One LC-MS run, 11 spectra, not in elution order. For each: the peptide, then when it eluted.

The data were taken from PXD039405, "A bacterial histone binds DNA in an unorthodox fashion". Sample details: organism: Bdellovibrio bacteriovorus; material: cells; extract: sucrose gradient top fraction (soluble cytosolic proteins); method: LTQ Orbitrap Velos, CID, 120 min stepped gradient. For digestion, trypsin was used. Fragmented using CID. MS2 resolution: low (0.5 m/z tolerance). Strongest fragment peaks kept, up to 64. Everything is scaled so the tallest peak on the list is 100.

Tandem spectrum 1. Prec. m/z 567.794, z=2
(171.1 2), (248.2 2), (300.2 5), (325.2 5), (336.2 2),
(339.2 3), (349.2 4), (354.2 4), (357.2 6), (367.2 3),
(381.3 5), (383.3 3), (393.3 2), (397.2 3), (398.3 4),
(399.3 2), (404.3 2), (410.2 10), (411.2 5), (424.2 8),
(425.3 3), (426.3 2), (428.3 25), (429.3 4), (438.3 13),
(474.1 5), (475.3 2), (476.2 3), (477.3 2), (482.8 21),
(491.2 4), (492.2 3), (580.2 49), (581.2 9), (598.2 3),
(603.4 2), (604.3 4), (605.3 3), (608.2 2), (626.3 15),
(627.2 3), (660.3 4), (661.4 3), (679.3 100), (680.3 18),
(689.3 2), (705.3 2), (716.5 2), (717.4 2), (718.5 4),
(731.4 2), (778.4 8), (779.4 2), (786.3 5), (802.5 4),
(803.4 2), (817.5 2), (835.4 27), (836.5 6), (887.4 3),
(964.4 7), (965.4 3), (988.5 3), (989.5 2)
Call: GLEGVVAC(+57.02)TTK
Estimated probability: 0.99
Other contenders: n/a
Matched peaks: {"y2": 248.2, "y3": 349.2, "y5": 580.2, "y6": 679.3, "y7": 778.4, "y8": 835.4, "y9": 964.4, "y9++": 482.8, "b2": 171.1, "b3": 300.2, "b4": 357.2, "b7": 626.3, "b8": 786.3, "b9": 887.4, "b10": 988.5, "y4-H2O": 491.2, "y8-H2O": 817.5, "b4-H2O": 339.2, "b5-H2O": 438.3, "a5": 428.3, "y5 M+1": 581.2, "b7 M+1": 627.2, "y6 M+1": 680.3, "y7 M+1": 779.4, "y8 M+1": 836.5, "y9 M+1": 965.4, "b10 M+1": 989.5}
Elution time: 67.6 minutes

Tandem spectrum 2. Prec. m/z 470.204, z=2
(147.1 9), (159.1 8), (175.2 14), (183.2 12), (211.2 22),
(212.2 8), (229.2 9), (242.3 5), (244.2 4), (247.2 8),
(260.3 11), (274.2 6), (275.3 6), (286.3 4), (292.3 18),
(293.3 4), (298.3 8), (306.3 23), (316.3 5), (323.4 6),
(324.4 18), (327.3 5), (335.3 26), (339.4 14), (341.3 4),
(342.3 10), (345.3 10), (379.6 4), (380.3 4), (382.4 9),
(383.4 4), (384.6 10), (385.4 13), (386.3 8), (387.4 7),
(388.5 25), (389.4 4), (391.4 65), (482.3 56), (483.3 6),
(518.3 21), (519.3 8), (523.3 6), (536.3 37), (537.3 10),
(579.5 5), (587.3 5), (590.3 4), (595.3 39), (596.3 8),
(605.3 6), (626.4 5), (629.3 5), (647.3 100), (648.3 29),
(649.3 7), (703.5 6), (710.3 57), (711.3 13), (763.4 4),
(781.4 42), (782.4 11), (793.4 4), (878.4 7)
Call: ASADLM(+15.99)C(+57.02)R
Estimated probability: 0.99
Other contenders: n/a
Matched peaks: {"y1": 175.2, "y2": 335.3, "y3": 482.3, "y4": 595.3, "y4++": 298.3, "y5": 710.3, "y6": 781.4, "y6++": 391.4, "b2": 159.1, "b4": 345.3, "b6": 605.3, "y6-H2O": 763.4, "y6-H2O++": 382.4, "b4-H2O": 327.3, "b6-H2O": 587.3, "y3 M+1": 483.3, "y4 M+1": 596.3, "y5 M+1": 711.3, "y6 M+1": 782.4}
Elution time: 31.9 minutes

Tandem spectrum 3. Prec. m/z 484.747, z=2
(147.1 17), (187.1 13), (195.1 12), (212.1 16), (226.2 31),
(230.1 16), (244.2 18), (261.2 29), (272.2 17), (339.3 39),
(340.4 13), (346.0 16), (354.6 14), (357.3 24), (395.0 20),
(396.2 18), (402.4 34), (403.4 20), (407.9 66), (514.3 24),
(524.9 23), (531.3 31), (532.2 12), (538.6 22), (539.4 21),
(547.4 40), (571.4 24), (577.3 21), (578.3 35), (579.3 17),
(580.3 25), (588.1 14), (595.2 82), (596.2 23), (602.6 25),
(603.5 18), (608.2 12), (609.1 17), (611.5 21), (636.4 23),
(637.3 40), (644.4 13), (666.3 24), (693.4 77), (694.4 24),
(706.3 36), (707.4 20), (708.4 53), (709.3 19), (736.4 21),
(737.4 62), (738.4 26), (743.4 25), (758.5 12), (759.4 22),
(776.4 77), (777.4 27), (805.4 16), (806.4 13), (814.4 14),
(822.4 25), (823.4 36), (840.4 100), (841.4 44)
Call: KM(+15.99)GFDLNK
Estimated probability: 0.99
Other contenders: n/a
Matched peaks: {"y1": 147.1, "y2": 261.2, "y5": 636.4, "y6": 693.4, "y7": 840.4, "b5": 595.2, "b6": 708.4, "b7": 822.4, "y2-NH3": 244.2, "y3-NH3": 357.3, "b5-H2O": 577.3, "b5-NH3": 578.3, "b7-NH3": 805.4, "b5-NH3 M+1": 579.3, "b5 M+1": 596.2, "y6 M+1": 694.4, "b6 M+1": 709.3, "y7 M+1": 841.4}
Elution time: 37.5 minutes

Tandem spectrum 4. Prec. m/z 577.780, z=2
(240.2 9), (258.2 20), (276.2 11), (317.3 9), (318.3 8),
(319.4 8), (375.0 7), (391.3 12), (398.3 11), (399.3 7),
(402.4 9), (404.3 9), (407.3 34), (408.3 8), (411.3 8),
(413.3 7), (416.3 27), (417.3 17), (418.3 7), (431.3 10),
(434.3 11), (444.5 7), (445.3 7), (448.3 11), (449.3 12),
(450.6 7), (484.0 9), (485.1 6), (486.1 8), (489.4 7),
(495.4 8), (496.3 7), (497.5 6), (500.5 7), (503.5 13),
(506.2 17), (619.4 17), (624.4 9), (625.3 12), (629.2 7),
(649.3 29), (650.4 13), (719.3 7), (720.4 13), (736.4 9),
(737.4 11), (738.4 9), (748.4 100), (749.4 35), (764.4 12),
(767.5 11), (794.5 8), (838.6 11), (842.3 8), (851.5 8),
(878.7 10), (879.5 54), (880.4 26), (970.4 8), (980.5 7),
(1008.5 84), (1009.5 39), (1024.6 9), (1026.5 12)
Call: AYRDLEMEK
Estimated probability: 0.98
Other contenders: n/a
Matched peaks: {"y2": 276.2, "y3": 407.3, "y5": 649.3, "y6": 764.4, "b3": 391.3, "b4": 506.2, "b5": 619.4, "b6": 748.4, "b7": 879.5, "b8": 1008.5, "y2-H2O": 258.2, "b4-NH3": 489.4, "a7": 851.5, "a8": 980.5, "y3 M+1": 408.3, "y5 M+1": 650.4, "b6 M+1": 749.4, "b7 M+1": 880.4, "b8 M+1": 1009.5}
Elution time: 46.3 minutes

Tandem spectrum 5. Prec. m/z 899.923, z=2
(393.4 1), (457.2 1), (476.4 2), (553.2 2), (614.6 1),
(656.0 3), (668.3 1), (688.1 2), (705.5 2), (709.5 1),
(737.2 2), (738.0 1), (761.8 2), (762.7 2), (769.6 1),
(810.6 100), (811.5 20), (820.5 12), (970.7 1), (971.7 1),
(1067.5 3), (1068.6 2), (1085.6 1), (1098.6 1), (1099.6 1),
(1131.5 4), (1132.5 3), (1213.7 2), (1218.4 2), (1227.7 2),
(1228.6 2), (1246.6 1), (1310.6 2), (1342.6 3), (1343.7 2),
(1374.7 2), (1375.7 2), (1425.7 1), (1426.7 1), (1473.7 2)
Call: DPIVQDRFNQEM(+15.99)YK
Estimated probability: 0.99
Other contenders: n/a
Matched peaks: {"y3": 457.2, "y8": 1131.5, "y10++": 688.1, "b11": 1342.6, "b9-H2O": 1067.5, "y8 M+1": 1132.5, "b11 M+1": 1343.7}
Elution time: 75.2 minutes

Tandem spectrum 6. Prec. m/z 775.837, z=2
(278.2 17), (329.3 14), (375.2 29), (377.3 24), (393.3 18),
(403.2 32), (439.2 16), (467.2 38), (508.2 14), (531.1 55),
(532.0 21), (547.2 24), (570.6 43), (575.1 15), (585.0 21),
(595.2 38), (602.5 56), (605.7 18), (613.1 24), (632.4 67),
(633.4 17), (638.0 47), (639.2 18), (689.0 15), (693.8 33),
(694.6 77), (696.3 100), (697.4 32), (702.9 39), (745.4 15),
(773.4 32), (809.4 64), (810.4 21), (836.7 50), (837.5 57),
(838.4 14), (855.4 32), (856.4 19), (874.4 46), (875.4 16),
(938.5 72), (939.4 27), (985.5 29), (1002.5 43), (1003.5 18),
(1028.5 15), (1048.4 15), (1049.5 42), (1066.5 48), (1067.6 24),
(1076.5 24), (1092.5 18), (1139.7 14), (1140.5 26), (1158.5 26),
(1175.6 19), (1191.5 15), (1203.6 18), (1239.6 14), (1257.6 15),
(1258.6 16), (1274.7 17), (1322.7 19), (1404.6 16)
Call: EM(+15.99)AHQELGMDVM(+15.99)K
Estimated probability: 0.99
Other contenders: n/a
Matched peaks: {"y3": 393.3, "y4": 508.2, "y6": 696.3, "y7": 809.4, "y8": 938.5, "y9": 1066.5, "y10": 1203.6, "y10++": 602.5, "y11": 1274.7, "y11++": 638.0, "b7": 855.4, "b10": 1158.5, "b12": 1404.6, "b12++": 702.9, "y3-H2O": 375.2, "b4-H2O": 467.2, "b5-H2O": 595.2, "b10-H2O": 1140.5, "b11 or y11-NH3": 1257.6, "y6 M+1": 697.4, "y7 M+1": 810.4, "b7 M+1": 856.4, "y8 M+1": 939.4, "y9 M+1": 1067.6}
Elution time: 50.1 minutes

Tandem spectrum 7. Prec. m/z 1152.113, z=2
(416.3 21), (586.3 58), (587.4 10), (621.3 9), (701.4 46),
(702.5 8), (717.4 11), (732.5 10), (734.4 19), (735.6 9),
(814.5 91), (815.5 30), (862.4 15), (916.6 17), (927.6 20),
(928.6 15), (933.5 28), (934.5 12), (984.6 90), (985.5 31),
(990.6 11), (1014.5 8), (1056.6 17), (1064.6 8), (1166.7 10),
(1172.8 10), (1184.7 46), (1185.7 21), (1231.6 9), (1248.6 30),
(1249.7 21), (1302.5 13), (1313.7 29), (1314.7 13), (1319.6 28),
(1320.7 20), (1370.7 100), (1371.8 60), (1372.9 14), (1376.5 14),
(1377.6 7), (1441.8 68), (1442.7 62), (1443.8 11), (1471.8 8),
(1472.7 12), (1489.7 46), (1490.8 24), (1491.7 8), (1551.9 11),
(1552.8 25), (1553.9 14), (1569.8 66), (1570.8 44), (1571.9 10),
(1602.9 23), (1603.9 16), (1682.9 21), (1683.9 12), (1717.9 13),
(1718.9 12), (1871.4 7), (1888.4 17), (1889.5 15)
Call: LYVNMIQAGEEAGILDGILQR
Estimated probability: 0.99
Other contenders: n/a
Matched peaks: {"y3": 416.3, "y5": 586.3, "y6": 701.4, "y7": 814.5, "y8": 927.6, "y9": 984.6, "y11": 1184.7, "y12": 1313.7, "y13": 1370.7, "y14": 1441.8, "y15": 1569.8, "y16": 1682.9, "y19++": 1014.5, "b5": 621.3, "b6": 734.4, "b7": 862.4, "b8": 933.5, "b9": 990.6, "b11": 1248.6, "b12": 1319.6, "b13": 1376.5, "b14": 1489.7, "b15": 1602.9, "b16": 1717.9, "y11-H2O": 1166.7, "y15-H2O": 1551.9, "y15-NH3": 1552.8, "b6-NH3": 717.4, "b8-NH3": 916.6, "b11-NH3": 1231.6, "b12-NH3": 1302.5, "b14-H2O": 1471.8, "b14-NH3": 1472.7, "y5 M+1": 587.4, "y6 M+1": 702.5, "y7 M+1": 815.5, "y8 M+1": 928.6, "b8 M+1": 934.5, "y9 M+1": 985.5, "y11 M+1": 1185.7, "b11 M+1": 1249.7, "y12 M+1": 1314.7, "b12 M+1": 1320.7, "y13 M+1": 1371.8, "b13 M+1": 1377.6, "y14 M+1": 1442.7, "b14 M+1": 1490.8, "y15-NH3 M+1": 1553.9, "y15 M+1": 1570.8, "b15 M+1": 1603.9, "y16 M+1": 1683.9, "b16 M+1": 1718.9}
Elution time: 135.2 minutes

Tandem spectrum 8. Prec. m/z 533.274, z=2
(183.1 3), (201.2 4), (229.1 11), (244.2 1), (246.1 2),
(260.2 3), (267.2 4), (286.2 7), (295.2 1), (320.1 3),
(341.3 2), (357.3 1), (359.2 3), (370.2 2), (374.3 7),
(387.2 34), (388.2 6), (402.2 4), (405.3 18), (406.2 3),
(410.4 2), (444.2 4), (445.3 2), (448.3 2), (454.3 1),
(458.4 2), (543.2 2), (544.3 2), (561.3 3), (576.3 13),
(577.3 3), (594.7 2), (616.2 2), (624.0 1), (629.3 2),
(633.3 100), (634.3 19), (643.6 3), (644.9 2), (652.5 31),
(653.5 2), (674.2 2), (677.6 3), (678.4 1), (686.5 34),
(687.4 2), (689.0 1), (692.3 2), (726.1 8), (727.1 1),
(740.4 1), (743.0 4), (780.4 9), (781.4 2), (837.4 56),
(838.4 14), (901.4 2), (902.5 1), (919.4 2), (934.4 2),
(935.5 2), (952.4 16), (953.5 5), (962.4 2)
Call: IDGFGAMNLK
Estimated probability: 0.99
Other contenders: n/a
Matched peaks: {"y2": 260.2, "y3": 374.3, "y5": 576.3, "y6": 633.3, "y7": 780.4, "y8": 837.4, "y9": 952.4, "b2": 229.1, "b3": 286.2, "b6": 561.3, "b7": 692.3, "y9-H2O": 934.4, "b6-H2O": 543.2, "a2": 201.2, "a4": 405.3, "y5 M+1": 577.3, "y6 M+1": 634.3, "y7 M+1": 781.4, "y8 M+1": 838.4, "y9 M+1": 953.5}
Elution time: 99.5 minutes

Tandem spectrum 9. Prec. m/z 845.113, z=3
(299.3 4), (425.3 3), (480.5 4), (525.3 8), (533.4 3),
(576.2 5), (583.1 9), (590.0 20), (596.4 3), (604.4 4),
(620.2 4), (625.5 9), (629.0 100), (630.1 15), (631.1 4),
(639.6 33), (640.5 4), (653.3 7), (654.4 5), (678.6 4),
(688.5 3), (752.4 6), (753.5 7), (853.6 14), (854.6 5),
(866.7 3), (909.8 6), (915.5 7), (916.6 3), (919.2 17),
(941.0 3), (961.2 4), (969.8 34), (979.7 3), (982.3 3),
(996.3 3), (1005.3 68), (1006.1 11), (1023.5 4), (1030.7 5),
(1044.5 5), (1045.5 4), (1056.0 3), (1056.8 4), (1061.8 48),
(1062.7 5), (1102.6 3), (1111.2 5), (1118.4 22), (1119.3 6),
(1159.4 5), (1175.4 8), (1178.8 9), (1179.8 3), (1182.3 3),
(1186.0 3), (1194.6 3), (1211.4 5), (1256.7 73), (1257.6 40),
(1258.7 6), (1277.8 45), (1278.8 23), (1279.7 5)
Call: LGQLLATRPDLVPDEYVTEFEK
Estimated probability: 0.99
Other contenders: n/a
Matched peaks: {"y5": 653.3, "y6": 752.4, "y7": 915.5, "y8": 1044.5, "y10": 1256.7, "y10++": 629.0, "y11++": 678.6, "y15++": 919.2, "y16++": 969.8, "y17++": 1005.3, "y18++": 1061.8, "y19++": 1118.4, "y20++": 1182.3, "b3": 299.3, "b5": 525.3, "b6": 596.4, "b8": 853.6, "b10++": 533.4, "b11": 1178.8, "b11++": 590.0, "b12": 1277.8, "b12++": 639.6, "b17++": 941.0, "b19++": 1056.0, "b8 M+1": 854.6, "y7 M+1": 916.6, "y8 M+1": 1045.5, "b11 M+1": 1179.8, "y10 M+1": 1257.6, "b12 M+1": 1278.8}
Elution time: 122.6 minutes

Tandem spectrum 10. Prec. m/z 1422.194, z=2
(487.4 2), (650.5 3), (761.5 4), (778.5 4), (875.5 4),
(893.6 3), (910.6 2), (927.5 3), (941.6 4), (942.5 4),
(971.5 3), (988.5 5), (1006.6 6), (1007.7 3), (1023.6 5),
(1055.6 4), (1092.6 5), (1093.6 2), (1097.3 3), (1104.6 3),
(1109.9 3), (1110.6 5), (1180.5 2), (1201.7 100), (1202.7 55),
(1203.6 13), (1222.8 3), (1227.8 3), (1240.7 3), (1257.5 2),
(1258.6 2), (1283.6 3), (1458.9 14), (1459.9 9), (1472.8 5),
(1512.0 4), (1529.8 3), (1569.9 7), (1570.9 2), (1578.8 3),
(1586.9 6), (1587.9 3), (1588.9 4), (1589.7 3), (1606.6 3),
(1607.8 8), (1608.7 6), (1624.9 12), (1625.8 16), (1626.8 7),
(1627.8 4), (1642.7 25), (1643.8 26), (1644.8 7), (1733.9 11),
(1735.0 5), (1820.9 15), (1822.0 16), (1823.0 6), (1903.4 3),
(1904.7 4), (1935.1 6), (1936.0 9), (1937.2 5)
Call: DVFTNEGFLSM(+15.99)QSGLPYYQYLVQK
Estimated probability: 0.99
Other contenders: n/a
Matched peaks: {"y4": 487.4, "y5": 650.5, "y6": 778.5, "y7": 941.6, "y8": 1104.6, "y9": 1201.7, "y12": 1458.9, "y13": 1586.9, "y14": 1733.9, "y15": 1820.9, "b9": 1023.6, "b10": 1110.6, "b11": 1257.5, "b13": 1472.8, "b14": 1529.8, "b15": 1642.7, "y6-NH3": 761.5, "y13-NH3": 1569.9, "b9-NH3": 1006.6, "b10-H2O": 1092.6, "b11-NH3": 1240.7, "b15-H2O": 1624.9, "b15-NH3": 1625.8, "b9-NH3 M+1": 1007.7, "y9 M+1": 1202.7, "y12 M+1": 1459.9, "y13-NH3 M+1": 1570.9, "y13 M+1": 1587.9, "b15-NH3 M+1": 1626.8, "b15 M+1": 1643.8, "y14 M+1": 1735.0, "y15 M+1": 1822.0}
Elution time: 134.2 minutes

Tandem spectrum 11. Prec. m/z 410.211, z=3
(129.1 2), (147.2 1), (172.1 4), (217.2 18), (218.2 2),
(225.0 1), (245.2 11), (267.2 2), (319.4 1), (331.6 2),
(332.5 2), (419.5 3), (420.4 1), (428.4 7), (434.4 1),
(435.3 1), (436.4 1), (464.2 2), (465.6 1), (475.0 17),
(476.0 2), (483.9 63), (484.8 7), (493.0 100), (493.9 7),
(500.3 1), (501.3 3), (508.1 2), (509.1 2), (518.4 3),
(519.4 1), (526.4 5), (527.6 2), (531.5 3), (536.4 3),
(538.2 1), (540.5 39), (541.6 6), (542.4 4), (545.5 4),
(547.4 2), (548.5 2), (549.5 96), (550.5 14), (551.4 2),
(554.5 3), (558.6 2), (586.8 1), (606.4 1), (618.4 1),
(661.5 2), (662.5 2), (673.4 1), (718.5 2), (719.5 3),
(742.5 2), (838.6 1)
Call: MLEISHSFHK
Estimated probability: 0.99
Other contenders: n/a
Matched peaks: {"y4": 518.4, "y7++": 428.4, "y8++": 493.0, "y9++": 549.5, "b2": 245.2, "y4-NH3": 501.3, "y8-H2O++": 483.9, "y9-H2O++": 540.5, "a2": 217.2, "y4 M+1": 519.4}
Elution time: 52.0 minutes